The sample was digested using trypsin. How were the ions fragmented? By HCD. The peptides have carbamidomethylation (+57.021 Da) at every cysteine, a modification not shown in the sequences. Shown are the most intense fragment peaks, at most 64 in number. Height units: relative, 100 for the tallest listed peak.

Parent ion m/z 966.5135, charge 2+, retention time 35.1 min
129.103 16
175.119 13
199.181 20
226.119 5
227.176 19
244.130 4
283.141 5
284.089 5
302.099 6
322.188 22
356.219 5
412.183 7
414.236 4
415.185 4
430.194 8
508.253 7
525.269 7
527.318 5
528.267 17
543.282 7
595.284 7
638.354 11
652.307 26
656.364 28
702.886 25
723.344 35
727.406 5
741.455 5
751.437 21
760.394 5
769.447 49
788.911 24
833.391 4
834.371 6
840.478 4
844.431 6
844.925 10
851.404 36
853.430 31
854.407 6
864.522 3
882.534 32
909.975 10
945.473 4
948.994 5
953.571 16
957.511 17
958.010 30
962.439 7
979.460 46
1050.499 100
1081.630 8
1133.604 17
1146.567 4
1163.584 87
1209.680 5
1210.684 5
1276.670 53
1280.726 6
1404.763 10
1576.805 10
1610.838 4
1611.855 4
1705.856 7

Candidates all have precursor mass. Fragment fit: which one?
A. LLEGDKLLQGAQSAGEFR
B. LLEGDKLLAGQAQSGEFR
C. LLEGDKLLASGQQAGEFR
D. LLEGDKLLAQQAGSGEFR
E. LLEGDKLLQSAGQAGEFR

D; LLEGDKLLAQQAGSGEFR.

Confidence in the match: 99%
Ions assigned:
mz,ion
175.119,y1
199.181,a2
227.176,b2
244.130,internal DK
284.089,internal EGD-H2O
302.099,internal EGD
322.188,y2
356.219,b3
414.236,internal GDKL
415.185,internal LEGD
430.194,internal EGDK
508.253,y4
528.267,b5
595.284,y5
638.354,b6-H2O
652.307,y6
656.364,b6
702.886,y13(2+)
723.344,y7
741.455,a7
751.437,b7-H2O
760.394,y14(2+)
769.447,b7
788.911,y15(2+)
833.391,y8-H2O
834.371,y8-NH3
844.431,y16-H2O(2+)
844.925,y16-NH3(2+)
851.404,y8
853.430,y16(2+)
864.522,b8-H2O
882.534,b8
909.975,y17(2+)
953.571,b9
957.511,parent-H2O(2+)
958.010,parent-NH3(2+)
962.439,y9-NH3
979.460,y9
1050.499,y10
1081.630,b10
1146.567,y11-NH3
1163.584,y11
1209.680,b11
1210.684,b11 iso1
1276.670,y12
1280.726,b12
1404.763,y13
1576.805,y15
1610.838,b16
1611.855,b16 iso1
1705.856,y16